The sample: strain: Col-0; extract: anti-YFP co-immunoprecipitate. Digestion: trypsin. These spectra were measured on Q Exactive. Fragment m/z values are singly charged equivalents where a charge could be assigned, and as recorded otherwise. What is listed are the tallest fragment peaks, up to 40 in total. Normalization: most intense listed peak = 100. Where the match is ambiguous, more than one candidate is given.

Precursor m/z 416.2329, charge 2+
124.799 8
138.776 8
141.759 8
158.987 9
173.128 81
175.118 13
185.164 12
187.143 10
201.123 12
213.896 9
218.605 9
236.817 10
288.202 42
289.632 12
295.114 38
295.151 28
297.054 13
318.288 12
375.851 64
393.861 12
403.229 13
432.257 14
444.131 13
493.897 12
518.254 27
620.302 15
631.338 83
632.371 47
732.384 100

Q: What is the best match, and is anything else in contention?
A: VTIDDLR [0.99]

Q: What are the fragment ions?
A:
732.384 y6
631.338 y5
173.128 a2
288.202 y2
518.254 y4
403.229 y3
175.118 y1
201.123 b2

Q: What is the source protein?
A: Magnesium-chelatase subunit ChlD, chloroplastic (CHLD, Q9SJE1), residues 381 to 387 (other genes whose proteins hold it: 2).

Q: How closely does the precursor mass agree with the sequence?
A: The deviation from the calculated m/z of 416.2322 is +1.8 ppm.

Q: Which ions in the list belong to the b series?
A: b2.

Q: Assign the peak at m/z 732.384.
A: m/z 732.384 corresponds to y6, i.e. the last 6 residues (TIDDLR), charge 1+.